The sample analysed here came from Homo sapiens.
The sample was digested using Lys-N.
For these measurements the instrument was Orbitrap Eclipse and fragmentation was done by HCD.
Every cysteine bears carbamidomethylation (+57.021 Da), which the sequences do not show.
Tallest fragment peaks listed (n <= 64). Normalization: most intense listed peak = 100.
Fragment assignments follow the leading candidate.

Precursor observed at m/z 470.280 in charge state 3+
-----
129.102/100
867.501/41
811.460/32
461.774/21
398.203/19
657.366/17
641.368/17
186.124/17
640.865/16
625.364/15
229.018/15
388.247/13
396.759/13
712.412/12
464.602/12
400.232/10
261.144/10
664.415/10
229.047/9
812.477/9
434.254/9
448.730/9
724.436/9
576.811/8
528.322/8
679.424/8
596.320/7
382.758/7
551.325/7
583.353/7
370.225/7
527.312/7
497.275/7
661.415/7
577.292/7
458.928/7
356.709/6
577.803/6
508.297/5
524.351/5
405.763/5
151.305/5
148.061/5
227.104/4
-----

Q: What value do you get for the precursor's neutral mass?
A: 1407.818 Da [(m/z − 1.00728) × 3].

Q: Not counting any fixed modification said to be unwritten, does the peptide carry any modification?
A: No, there is none to report.

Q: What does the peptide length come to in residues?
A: It has 13 residues.

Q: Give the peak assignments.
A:
400.23 y4
528.32 y5 +K
657.37 y6 +E
867.50 y8 +PI
434.25 y8^2
583.35 y11^2 +IGK
640.87 y12^2 +D
227.10 b2-NH3
464.60 precursor-NH3^3
641.37 y12^2 13C

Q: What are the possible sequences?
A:
* KDIGKPIEKGPRA: confident, 99%

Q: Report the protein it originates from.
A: Endothelial differentiation-related factor 1 (EDF1, O60869), residues 135 to 147.